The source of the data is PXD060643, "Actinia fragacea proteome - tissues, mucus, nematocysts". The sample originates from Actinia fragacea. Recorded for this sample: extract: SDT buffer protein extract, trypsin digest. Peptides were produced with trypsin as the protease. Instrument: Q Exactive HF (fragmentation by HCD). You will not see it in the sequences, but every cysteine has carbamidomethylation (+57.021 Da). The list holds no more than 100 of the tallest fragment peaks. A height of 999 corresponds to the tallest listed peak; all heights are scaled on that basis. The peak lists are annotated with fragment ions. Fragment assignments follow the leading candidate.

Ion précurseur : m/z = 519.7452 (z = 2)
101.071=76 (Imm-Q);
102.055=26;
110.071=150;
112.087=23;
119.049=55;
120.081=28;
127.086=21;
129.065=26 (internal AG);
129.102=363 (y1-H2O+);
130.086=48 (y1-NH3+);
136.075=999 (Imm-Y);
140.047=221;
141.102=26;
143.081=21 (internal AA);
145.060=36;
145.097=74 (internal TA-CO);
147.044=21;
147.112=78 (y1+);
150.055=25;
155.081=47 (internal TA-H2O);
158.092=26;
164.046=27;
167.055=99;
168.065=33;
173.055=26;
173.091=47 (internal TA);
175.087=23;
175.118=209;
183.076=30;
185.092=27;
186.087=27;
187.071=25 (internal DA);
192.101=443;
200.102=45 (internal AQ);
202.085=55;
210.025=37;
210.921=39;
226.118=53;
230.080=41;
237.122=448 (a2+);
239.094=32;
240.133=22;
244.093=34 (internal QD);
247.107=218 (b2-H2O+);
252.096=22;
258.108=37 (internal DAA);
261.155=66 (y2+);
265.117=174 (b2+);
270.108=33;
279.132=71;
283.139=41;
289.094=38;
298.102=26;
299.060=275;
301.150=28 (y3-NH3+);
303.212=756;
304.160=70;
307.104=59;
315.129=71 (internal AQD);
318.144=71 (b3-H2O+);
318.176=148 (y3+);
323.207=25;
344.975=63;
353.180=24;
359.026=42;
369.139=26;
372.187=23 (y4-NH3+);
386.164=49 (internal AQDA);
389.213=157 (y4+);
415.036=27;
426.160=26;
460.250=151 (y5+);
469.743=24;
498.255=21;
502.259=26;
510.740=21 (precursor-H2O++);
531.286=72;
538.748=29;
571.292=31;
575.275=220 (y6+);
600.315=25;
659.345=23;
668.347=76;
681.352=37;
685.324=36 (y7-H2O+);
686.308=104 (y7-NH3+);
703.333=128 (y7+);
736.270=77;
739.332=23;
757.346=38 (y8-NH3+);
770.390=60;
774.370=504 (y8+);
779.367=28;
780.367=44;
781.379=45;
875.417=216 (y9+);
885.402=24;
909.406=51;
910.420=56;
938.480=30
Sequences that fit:
1) YTAQDAAGNK 0.99
Modifications: none
Formula: C43H67N13O17
Theoretical neutral mass: 1037.4778 Da
Error: -1.9 ppm
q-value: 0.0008
Protein: Uncharacterized protein LOC116298958 (LOC116298958, A0A6P8I4B5)
Location: 1700-1709
Observed mass: 1037.476 Da
Order taken from the database: none